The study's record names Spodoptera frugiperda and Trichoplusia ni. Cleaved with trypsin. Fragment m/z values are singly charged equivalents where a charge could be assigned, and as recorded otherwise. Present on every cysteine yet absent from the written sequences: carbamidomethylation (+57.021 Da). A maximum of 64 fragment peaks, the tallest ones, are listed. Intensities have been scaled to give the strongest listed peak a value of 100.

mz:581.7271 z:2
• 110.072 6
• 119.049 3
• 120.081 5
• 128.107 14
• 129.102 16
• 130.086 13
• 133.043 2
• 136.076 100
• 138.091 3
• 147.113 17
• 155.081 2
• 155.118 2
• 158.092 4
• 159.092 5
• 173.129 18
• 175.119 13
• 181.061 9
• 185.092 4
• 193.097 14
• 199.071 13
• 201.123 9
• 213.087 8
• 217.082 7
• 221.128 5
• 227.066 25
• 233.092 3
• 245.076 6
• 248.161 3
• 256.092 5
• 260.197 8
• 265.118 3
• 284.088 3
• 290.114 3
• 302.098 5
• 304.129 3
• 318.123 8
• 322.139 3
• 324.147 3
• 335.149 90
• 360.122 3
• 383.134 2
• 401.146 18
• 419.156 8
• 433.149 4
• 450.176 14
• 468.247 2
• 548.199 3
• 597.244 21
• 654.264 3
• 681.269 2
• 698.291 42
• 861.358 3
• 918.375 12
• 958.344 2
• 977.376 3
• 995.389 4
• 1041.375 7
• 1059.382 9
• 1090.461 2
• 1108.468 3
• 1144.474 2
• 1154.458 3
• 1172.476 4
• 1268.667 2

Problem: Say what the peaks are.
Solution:
175.119 y1
335.149 y2
450.176 y3
597.244 y4
698.291 y5
861.358 y6
918.375 y7
245.076 b2
302.098 b3
158.092 y1-NH3
318.123 y2-NH3
433.149 y3-NH3
681.269 y5-NH3
227.066 b2-H2O
284.088 b3-H2O
548.199 b5-H2O
217.082 a2
265.118 internal YT
304.129 internal GYT-H2O
322.139 internal GYT
120.081 F immonium
133.043 C(cam) immonium
136.076 Y immonium

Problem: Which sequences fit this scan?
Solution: EDGYTFDCR, probability 0.99

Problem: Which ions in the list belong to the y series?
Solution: y1, y2, y3, y4, y5, y6 and y7.